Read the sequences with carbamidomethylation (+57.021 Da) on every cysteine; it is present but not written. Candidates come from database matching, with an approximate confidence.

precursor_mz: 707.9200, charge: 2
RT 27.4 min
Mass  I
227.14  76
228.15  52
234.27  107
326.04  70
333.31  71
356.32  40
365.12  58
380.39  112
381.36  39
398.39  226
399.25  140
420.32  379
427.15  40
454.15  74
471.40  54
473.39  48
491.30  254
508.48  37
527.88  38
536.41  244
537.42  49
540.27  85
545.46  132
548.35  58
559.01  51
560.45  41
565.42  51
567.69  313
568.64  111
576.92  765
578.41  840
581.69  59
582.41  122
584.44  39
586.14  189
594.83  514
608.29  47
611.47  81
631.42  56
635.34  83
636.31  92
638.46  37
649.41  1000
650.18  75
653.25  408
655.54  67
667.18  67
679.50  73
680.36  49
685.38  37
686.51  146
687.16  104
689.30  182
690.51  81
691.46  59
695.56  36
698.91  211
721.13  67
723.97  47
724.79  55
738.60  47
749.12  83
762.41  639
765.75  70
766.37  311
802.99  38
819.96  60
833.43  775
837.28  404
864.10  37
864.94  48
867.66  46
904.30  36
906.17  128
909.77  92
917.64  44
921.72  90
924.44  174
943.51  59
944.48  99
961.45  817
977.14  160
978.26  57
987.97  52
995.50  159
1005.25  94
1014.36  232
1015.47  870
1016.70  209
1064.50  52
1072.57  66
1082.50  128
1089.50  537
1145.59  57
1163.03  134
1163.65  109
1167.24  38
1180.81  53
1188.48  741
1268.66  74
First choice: LIVQQAIASASVSK (0.99)
Modified residues: none
Error: +4.5 ppm
Matched intensity: 59%
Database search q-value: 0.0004
Protein's organism: Anaerotignum neopropionicum
Measured neutral mass: 1413.825 Da
Order not shown by the fragments: none
Annotation: 227.14 (b2), 234.27 (y2), 326.04 (b3), 333.31 (y3), 420.32 (y4), 454.15 (b4), 491.30 (y5), 536.41 (y11-H2O++), 545.46 (y11++), 578.41 (y6), 582.41 (b5), 594.83 (y12++), 631.42 (y7-H2O), 635.34 (b6-H2O), 636.31 (b6-NH3), 649.41 (y7), 653.25 (b6), 698.91 (parent-H2O++), 762.41 (y8), 766.37 (b7), 833.43 (y9), 837.28 (b8), 924.44 (b9), 943.51 (y10-H2O), 944.48 (y10-NH3), 961.45 (y10), 995.50 (b10), 1064.50 (b11-H2O), 1072.57 (y11-NH3), 1082.50 (b11), 1089.50 (y11), 1163.65 (b12-H2O), 1188.48 (y12), 1268.66 (b13)

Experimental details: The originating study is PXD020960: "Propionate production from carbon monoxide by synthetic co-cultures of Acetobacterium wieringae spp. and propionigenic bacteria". Organisms in this study: Acetobacterium wieringae and Anaerotignum neopropionicum DSM 3847. Experimental condition: strain: Acetobacterium wieringae strain JM + Anaerotignum neopropionicum DSM 3847; material: cell pellet; treatment: carbon monoxide with 20 mM acetate; medium: basal medium with 1 mM formate, 0.1 g/L yeast extract, 20 mM acetate, CO/N2/CO2 (50:30:20) headspace; time: day 4; extract: SDS lysate, in-gel trypsin digest; fraction: gel slice 2. Proteins were subjected to digestion with trypsin. Spectra were recorded on LTQ Orbitrap using CID fragmentation. Fragment tolerance: 0.5 m/z.